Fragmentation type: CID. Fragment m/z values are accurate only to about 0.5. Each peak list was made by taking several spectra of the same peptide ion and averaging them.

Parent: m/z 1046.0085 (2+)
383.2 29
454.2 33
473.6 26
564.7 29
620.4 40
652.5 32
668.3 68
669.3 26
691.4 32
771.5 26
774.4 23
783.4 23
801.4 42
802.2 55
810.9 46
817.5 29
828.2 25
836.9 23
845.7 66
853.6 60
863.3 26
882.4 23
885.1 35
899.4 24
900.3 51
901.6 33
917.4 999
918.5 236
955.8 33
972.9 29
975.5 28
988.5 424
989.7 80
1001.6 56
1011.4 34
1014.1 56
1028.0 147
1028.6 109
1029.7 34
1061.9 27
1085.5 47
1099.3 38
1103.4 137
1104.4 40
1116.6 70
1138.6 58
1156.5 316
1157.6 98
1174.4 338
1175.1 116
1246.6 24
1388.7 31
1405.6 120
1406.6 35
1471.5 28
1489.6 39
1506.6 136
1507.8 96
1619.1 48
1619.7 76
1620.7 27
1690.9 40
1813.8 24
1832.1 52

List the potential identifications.
ESAIALTC(+57.02)EQAPEAM(+15.99)NVLK [0.99]

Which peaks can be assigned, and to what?
383.2 b4-H2O, 454.2 b5-H2O, 620.4 y5, 668.3 b7-H2O, 691.4 y6, 899.4 y8-H2O, 900.3 y8-NH3, 917.4 y8, 918.5 y8 isotope, 975.5 b9, 988.5 y9, 1085.5 b10-H2O, 1103.4 b10, 1104.4 b10 isotope, 1116.6 y10, 1156.5 b11-H2O, 1157.6 b11-H2O isotope, 1174.4 b11, 1405.6 y12, 1406.6 y12 isotope, 1471.5 b14, 1489.6 y13-NH3, 1506.6 y13, 1619.7 y14, 1620.7 y14 isotope, 1813.8 b17-H2O

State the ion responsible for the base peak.
The ion observed at m/z 917.4 is y8. It represents the last 8 residues (PEAMNVLK), charge 1+.

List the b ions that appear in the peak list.
b9, b10, b11 and b14.

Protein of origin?
Probable folylpolyglutamate synthase (met7, O74742), residues 239 to 257.